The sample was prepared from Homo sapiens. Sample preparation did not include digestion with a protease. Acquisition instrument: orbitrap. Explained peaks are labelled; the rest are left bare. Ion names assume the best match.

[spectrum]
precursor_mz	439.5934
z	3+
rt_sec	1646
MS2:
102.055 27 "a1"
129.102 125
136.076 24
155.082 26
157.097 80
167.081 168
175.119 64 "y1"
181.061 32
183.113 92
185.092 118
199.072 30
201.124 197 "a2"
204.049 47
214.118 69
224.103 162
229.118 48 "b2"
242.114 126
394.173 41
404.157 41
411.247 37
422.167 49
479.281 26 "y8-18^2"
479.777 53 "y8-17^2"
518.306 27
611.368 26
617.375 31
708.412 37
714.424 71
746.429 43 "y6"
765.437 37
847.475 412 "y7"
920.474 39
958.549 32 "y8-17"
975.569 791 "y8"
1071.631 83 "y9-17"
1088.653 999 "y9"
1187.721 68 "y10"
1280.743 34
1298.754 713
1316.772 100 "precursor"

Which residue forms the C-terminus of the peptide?
R = arginine.

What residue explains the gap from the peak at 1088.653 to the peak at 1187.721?
The interval measures 99.068 and matches valine (V), residue mass 99.068.

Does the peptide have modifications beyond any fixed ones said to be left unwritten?
None.

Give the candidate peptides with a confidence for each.
EVIKTRLQSSR
Probability: 99%